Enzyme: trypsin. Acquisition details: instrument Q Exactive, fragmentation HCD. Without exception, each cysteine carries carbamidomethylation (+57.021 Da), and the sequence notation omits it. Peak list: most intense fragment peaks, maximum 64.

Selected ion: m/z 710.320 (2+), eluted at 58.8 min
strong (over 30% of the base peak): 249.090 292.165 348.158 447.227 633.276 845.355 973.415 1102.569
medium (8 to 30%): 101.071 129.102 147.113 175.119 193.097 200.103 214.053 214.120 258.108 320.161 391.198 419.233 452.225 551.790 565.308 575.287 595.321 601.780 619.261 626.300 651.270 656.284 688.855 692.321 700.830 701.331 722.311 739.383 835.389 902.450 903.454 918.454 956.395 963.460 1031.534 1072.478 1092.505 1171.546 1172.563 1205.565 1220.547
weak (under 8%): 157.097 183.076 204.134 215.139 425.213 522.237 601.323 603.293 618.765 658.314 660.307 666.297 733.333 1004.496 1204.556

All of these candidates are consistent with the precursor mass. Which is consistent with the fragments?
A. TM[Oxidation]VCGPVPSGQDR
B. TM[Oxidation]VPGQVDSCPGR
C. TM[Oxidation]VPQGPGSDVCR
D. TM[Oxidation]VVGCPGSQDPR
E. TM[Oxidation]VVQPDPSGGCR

Answer E: TM[Oxidation]VVQPDPSGGCR. The b and y ion matches total 5 for A, 5 for B, 5 for C, 7 for D and 10 for E.

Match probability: 0.99
Fragment ions:
y(8)	845.355
y(6)	633.276
b(3)	348.158
b(2)	249.090
y(9)	973.415
b(4)	447.227
y(10)	1072.478
a(3)	320.161
y(1)	175.119
y(11)	1171.546
y(9)-NH3	956.395
a(4)	419.233
b(5)	575.287
imm(Q)	101.071